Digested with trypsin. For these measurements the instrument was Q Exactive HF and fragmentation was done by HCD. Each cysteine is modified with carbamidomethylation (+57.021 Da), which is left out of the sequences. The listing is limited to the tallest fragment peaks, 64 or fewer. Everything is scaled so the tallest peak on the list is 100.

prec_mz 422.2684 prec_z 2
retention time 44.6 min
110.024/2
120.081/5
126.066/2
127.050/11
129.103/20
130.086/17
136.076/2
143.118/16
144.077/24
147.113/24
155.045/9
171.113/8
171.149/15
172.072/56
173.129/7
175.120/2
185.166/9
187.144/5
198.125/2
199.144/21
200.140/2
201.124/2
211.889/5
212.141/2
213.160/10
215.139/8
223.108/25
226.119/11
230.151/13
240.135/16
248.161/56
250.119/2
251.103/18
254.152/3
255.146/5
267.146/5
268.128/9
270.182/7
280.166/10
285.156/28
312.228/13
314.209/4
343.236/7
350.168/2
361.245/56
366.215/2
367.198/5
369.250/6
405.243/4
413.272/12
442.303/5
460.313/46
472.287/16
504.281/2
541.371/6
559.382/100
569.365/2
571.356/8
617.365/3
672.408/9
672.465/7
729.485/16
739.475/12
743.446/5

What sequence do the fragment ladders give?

A neutral mass of 842.522 Da follows from the precursor at m/z 422.2684 with charge 2+.

y ions in order from the C-terminus, measured from water plus a proton (19.018):
y1 147.113: +128.095 = K
y2 248.161: +101.048 = T
y3 361.245: +113.084 = L/I
y4 460.313: +99.068 = V
y5 559.382: +99.069 = V
y6 672.465: +113.083 = L/I
y7 729.485: +57.020 = G
Spacing between the final y ion and MH+: 114.04 = N

b series read N-terminus first; origin at a proton (1.007):
b2 172.072: +171.065 = a gap (could be G + N, in either order)
b3 285.156: +113.084 = L/I

It matches NGIVVLTK, which is 842.523 Da by calculation. Note that the steps do not separate L from I.

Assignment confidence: confident
Ion assignments: y1-H2O (129.103); y1-NH3 (130.086); int GI-CO (143.118); a2 (144.077); y1 (147.113); b2-NH3 (155.045); int GI (171.113); int VV-CO (171.149); b2 (172.072); int IV-CO (185.166); int LT-CO (187.144); int VV (199.144); int IV (213.160); int LT (215.139); y2-H2O (230.151); y2 (248.161); b3-H2O (267.146); b3-NH3 (268.128); int GIV (270.182); b3 (285.156); int IVV (312.228); int VLT (314.209); y3-H2O (343.236); y3 (361.245); b4-H2O (366.215); b4-NH3 (367.198); int GIVV (369.250); y4-H2O (442.303); y4 (460.313); y5-H2O (541.371); y5 (559.382); y6 (672.465); y7 (729.485)